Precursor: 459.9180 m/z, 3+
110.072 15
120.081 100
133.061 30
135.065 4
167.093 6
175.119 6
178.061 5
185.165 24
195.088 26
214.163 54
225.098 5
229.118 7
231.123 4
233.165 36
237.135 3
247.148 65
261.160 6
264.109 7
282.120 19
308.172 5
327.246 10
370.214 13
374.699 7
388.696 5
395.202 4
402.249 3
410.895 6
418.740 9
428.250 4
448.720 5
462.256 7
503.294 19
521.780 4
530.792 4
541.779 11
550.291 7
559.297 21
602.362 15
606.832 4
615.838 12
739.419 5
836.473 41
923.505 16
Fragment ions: 175.119 (y1) | 402.249 (y3) | 503.294 (y4) | 602.362 (y5) | 739.419 (y6) | 370.214 (y6++) | 836.473 (y7) | 418.740 (y7++) | 923.505 (y8) | 462.256 (y8++) | 559.297 (y10++) | 615.838 (y11++) | 410.895 (y11+++) | 261.160 (b2) | 388.696 (b7++) | 521.780 (y9-H2O++) | 550.291 (y10-H2O++) | 606.832 (y11-H2O++) | 233.165 (a2) | 167.093 (int. GH-CO) | 195.088 (int. GH) | 225.098 (int. HS) | 237.135 (int. HV) | 264.109 (int. GHS-H2O) | 282.120 (int. GHS) | 308.172 (int. LGH) | 395.202 (int. LGHS) | 428.250 (int. VTNI) | 110.072 (H immonium) | 120.081 (F immonium)
Peptide matches:
  FLGHSPHVTNIR: secure, 99%
Mods: none | Formula: C62H96N20O16 | Calculated monoisotopic mass: 1376.7313 Da | Share of listed intensity explained: 65% | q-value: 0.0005 | Protein match: Echinoderm microtubule-associated protein-like 5 (Eml5, Q8BQM8) | Order taken from the database: G3-H4, N10-I11

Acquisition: Material from Mus musculus was analysed. Conditions of this sample: material: brain. The proteins had been digested by trypsin. The spectra were recorded on Q Exactive.